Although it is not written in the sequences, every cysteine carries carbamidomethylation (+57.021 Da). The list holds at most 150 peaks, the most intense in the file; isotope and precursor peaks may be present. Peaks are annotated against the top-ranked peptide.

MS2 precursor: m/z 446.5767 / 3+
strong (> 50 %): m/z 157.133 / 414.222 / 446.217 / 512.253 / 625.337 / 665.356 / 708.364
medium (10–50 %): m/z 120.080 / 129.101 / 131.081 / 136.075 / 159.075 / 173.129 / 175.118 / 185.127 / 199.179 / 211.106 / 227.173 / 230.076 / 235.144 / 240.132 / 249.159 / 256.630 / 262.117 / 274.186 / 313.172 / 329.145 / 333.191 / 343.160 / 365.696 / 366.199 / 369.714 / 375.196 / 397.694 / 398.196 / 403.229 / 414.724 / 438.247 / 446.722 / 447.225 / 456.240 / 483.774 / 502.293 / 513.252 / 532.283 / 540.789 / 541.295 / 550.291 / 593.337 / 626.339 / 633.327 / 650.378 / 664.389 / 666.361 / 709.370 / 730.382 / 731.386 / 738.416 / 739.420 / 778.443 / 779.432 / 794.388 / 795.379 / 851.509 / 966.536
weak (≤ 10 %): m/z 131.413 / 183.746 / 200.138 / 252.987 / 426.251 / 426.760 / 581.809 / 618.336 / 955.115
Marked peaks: 175.118 = y1 | 375.196 = y3 | 512.253 = y4 | 256.630 = y4++ | 625.337 = y5 | 313.172 = y5++ | 738.416 = y6 | 369.714 = y6++ | 851.509 = y7 | 426.251 = y7++ | 966.536 = y8 | 483.774 = y8++ | 540.789 = y9++ | 159.075 = b2 | 532.283 = y9-NH3++ | 581.809 = y10-NH3++ | 240.132 = b3-H2O | 131.081 = a2 | 329.145 = int. VND | 343.160 = int. NDI | 456.240 = int. NDIL | 513.252 = y4 13C | 541.295 = y9++ 13C | 626.339 = y5 13C | 739.420 = y6 13C
Match: GTVNDILLHAER
P(correct): 0.99
Modified residues: none | Formula: C57H96N18O19 | Calculated mass: 1336.7099 Da | Share of listed intensity explained: 31% | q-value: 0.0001 | Measured neutral mass: 1336.708 Da | Stretches of unproven order: G1-T2, A10-E11

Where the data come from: The sample is from Caenorhabditis elegans. Experimental condition: material: embryos; treatment: heat stress (26 °C); extract: GFP-Trap immunoprecipitation. Digestion: trypsin. Precursors were fragmented using HCD; instrument: Orbitrap Exploris 480.